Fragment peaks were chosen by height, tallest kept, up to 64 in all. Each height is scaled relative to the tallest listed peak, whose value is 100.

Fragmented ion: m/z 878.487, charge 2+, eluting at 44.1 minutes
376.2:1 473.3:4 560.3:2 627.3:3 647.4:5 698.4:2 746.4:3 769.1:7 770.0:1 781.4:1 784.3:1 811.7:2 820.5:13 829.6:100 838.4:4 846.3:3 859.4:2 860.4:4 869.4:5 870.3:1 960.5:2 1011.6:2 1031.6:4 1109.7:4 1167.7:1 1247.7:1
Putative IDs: {"[TMT6plex]-ALS[Phospho]GSATLVSSPK[TMT6plex]": "low, 50%", "[TMT6plex]-ALSGS[Phospho]ATLVSSPK[TMT6plex]": "low, 40%"}
Positional isomers that this scan does not fully resolve.
What each peak is (top candidate): p-H3PO4^2+ 829.6, y4 647.4, b9 1109.7, y2 473.3, y8 1031.6, b5-H3PO4 627.3, y5 746.4, y3 560.3, b9-H3PO4 1011.6, b6-H3PO4 698.4, y1 376.2

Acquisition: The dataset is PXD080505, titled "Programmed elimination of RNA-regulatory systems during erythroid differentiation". The study's record names Homo sapiens and Mus musculus. Peptides were produced with trypsin as the protease. Fragmentation by CID. Fragment masses are of low resolution, good to about 0.5 m/z.